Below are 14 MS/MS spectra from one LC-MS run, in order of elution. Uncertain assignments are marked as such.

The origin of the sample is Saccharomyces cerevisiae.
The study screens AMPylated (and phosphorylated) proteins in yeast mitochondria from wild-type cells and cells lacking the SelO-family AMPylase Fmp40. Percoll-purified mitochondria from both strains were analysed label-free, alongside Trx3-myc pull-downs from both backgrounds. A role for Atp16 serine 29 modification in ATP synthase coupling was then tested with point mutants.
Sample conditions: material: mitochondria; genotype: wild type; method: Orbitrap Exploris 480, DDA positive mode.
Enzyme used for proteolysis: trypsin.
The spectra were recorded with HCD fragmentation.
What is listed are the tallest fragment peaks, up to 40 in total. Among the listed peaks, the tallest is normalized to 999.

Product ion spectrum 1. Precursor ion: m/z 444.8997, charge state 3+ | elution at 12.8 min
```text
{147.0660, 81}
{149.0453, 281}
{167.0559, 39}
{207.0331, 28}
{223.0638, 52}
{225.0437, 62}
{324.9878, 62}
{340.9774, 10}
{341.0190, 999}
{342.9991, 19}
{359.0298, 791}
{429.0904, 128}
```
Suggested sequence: LWSSHLNNPHK - very weak, 25%

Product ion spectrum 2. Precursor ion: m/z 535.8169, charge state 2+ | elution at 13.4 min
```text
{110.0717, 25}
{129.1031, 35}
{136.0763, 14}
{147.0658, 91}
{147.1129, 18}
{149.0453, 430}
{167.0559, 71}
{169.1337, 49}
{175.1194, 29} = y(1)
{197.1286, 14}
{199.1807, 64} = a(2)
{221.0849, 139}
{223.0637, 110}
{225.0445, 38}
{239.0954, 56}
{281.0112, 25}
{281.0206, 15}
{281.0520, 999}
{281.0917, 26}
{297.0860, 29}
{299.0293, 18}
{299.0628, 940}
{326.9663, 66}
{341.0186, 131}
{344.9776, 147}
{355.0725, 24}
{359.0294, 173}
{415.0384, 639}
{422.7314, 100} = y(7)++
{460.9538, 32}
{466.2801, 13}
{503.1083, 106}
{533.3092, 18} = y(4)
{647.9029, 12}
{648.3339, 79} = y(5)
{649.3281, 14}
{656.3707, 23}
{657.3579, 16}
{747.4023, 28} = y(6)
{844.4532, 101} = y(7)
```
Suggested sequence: LIPVDTEKR - strong, 90%
Intensity explained: 8%
Organism: Saccharomyces cerevisiae

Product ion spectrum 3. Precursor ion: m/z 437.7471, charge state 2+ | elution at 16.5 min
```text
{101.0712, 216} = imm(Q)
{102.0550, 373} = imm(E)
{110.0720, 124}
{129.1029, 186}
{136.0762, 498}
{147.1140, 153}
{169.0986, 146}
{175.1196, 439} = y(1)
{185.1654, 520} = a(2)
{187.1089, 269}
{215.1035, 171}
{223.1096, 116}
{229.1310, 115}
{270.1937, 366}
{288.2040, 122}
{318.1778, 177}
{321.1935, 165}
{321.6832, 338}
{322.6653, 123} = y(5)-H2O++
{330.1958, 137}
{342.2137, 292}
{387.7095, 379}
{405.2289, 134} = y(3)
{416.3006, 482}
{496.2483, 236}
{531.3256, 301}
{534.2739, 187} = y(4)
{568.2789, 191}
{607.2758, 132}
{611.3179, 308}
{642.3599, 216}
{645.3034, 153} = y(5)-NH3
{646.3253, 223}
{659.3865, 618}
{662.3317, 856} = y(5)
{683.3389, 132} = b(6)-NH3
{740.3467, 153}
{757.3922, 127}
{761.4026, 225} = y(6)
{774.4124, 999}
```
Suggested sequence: IVQEVMR - very strong, 99%
Intensity explained: 30%
Organism: Saccharomyces cerevisiae

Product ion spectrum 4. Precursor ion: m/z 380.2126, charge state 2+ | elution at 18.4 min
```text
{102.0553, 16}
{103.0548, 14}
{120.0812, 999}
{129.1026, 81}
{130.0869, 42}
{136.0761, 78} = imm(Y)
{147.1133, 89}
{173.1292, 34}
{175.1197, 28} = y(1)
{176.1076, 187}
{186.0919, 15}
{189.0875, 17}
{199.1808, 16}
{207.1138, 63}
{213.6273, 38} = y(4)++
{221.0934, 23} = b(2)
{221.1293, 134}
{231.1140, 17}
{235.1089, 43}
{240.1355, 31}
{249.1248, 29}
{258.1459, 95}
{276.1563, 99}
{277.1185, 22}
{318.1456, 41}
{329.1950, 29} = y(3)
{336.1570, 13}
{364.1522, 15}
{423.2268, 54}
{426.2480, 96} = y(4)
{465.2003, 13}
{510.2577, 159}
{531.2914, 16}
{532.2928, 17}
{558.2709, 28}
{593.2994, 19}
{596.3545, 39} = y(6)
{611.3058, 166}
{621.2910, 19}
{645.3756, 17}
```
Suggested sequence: YGLPPGR - strong, 90%
Intensity explained: 11%
Organism: Saccharomyces cerevisiae

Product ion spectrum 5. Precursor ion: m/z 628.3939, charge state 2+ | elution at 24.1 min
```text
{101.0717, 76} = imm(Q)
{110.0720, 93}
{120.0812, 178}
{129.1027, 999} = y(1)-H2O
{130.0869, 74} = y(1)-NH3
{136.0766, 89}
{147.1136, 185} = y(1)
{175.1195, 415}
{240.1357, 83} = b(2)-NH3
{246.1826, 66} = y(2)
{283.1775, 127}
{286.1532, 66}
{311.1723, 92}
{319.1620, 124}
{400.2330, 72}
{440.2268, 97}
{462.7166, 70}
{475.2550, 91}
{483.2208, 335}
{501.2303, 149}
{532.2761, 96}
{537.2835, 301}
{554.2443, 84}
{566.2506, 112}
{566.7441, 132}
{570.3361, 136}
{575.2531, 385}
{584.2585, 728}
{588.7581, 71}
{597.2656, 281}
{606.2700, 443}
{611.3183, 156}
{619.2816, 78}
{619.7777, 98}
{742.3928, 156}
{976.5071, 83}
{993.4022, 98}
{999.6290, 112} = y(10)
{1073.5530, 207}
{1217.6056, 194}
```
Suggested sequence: KQVGNVATVLVK - strong, 90%
Intensity explained: 21%
Organism: Saccharomyces cerevisiae

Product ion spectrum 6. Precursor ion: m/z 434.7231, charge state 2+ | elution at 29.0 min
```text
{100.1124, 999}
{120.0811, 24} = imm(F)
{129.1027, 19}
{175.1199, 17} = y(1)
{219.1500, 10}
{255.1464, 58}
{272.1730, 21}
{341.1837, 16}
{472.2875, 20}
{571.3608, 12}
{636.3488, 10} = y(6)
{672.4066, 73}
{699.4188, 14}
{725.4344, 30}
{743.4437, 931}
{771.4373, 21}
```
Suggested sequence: MTTVFGGR - strong, 90%
Intensity explained: 2%
Organism: Saccharomyces cerevisiae

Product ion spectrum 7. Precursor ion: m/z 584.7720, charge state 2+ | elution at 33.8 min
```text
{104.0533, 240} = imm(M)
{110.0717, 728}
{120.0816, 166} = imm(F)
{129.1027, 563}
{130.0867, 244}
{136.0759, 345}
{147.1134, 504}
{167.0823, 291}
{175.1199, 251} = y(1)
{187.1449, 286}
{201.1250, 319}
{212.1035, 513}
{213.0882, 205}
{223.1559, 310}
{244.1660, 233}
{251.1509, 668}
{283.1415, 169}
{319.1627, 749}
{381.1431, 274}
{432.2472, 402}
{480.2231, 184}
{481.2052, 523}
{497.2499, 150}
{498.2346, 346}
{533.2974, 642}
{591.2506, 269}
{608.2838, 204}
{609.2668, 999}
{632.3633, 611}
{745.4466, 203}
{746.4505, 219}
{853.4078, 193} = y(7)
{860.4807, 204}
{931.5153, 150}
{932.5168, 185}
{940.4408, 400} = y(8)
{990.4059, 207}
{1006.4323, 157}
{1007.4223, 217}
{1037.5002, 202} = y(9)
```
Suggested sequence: MPSSFDVTER - strong, 90%
Intensity explained: 11%
Organism: Saccharomyces cerevisiae

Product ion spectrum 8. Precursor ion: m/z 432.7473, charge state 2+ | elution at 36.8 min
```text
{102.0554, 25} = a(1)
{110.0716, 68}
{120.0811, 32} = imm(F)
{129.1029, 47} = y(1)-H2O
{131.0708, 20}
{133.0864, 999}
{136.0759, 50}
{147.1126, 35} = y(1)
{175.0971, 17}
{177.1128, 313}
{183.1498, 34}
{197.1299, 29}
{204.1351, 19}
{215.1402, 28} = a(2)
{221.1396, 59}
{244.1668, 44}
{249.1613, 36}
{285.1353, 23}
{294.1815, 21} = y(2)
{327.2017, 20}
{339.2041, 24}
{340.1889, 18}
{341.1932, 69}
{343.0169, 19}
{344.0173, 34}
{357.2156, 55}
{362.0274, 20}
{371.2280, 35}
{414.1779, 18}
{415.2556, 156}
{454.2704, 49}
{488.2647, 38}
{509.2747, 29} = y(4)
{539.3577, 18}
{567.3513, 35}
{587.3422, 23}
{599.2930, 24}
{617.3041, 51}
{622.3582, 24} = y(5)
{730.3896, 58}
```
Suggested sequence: ELLNTFK - moderate, 70%
Further peaks fit a co-eluting peptide: KDLPILEFHGK [z=3] - 204.1351 -> y(2) | 341.1932 -> y(3) | 357.2156 -> b(3) | 488.2647 -> y(4) | 567.3513 -> b(5) | 617.3041 -> y(5) | 730.3896 -> y(6)

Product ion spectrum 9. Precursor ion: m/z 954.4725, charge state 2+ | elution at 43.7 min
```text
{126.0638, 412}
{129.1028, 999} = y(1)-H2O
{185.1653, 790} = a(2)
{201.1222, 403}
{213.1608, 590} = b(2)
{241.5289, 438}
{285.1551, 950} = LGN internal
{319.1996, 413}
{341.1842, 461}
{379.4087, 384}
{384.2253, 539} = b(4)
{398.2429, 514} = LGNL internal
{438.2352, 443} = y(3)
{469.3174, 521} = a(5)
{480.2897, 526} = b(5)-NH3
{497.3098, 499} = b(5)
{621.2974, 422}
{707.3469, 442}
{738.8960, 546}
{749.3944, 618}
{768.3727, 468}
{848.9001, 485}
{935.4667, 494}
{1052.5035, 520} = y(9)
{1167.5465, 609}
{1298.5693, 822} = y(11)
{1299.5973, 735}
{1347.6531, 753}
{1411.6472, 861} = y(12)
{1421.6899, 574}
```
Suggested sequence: VLGNLLMDGHSSVM(ox)YQK - strong, 85%
Intensity explained: 50%
Organism: Saccharomyces cerevisiae

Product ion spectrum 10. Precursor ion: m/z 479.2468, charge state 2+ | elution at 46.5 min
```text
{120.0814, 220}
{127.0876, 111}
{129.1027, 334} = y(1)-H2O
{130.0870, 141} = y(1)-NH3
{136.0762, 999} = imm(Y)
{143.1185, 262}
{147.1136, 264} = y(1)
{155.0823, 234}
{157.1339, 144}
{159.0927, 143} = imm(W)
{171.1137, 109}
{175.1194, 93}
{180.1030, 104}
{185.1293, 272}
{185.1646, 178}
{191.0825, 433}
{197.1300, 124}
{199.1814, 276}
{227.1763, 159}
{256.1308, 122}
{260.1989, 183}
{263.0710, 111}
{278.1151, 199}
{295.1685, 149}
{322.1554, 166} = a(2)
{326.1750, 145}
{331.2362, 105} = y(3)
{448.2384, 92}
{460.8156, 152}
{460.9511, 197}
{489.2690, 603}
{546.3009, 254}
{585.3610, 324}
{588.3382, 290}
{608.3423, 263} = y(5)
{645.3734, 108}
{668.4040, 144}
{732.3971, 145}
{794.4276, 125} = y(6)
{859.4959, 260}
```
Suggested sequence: YWYNLAK - very strong, 98%
Intensity explained: 29%
Organism: Saccharomyces cerevisiae

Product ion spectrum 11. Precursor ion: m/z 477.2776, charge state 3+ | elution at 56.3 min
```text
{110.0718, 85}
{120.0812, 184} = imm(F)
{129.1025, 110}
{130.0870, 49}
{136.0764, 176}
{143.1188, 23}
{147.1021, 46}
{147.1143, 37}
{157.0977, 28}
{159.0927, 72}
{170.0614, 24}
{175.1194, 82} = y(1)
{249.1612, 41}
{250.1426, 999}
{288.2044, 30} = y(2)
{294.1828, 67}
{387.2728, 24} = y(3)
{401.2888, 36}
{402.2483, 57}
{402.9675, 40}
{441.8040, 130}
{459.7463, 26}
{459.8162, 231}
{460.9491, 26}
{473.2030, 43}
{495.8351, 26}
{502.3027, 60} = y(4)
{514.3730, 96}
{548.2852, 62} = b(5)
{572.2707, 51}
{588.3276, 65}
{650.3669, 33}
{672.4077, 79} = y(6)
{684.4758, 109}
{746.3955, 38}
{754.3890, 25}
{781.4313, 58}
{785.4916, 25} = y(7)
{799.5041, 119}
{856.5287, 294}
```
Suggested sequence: KTGNFPLGIDVLR - strong, 90%
Intensity explained: 14%
Organism: Saccharomyces cerevisiae

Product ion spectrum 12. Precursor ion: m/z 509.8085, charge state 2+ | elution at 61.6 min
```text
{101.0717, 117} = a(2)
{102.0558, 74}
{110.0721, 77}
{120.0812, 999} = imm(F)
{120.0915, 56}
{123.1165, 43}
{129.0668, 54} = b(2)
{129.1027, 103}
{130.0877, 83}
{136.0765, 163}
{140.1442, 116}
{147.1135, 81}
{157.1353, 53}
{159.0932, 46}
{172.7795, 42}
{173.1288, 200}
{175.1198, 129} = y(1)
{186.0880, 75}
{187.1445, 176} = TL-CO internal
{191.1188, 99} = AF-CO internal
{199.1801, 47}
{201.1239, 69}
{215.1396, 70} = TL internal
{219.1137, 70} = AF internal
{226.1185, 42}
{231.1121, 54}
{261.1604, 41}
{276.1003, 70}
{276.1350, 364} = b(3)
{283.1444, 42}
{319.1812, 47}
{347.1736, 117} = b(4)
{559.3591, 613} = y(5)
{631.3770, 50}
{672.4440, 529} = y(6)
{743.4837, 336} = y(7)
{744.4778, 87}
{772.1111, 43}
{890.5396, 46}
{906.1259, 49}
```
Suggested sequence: GAFAIGTLIR - very strong, 99%
Intensity explained: 66%
Organism: Saccharomyces cerevisiae

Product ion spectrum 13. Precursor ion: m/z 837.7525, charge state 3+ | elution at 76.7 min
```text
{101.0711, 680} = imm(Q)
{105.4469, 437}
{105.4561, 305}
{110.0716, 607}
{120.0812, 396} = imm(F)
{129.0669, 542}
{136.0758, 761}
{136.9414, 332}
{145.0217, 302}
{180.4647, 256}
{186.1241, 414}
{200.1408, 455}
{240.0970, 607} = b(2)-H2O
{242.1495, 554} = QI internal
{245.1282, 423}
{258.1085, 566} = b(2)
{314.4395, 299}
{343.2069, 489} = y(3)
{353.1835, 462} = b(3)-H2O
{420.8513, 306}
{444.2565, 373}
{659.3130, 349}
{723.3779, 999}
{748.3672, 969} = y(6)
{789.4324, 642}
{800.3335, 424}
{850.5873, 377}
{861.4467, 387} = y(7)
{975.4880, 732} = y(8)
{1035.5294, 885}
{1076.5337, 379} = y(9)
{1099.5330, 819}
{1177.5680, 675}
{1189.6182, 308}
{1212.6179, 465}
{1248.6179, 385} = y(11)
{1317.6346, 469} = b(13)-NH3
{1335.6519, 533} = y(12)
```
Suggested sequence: EQIATFSASIQSATTNIFEEPAR - strong, 90%
Intensity explained: 39%
Organism: Saccharomyces cerevisiae

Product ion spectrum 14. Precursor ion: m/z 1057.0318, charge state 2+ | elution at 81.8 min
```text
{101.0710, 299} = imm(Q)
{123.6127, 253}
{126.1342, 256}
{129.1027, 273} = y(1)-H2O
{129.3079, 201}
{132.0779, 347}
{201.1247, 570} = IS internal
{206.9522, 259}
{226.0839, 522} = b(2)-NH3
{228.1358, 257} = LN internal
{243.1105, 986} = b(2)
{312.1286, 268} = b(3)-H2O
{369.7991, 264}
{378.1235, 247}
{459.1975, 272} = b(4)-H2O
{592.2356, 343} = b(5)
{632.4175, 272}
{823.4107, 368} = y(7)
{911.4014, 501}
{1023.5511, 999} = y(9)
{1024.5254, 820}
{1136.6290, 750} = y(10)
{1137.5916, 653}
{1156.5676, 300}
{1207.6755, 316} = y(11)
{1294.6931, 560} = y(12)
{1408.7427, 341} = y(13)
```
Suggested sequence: NQSFDLNSAISIDEFATLK - strong, 90%
Intensity explained: 62%
Organism: Saccharomyces cerevisiae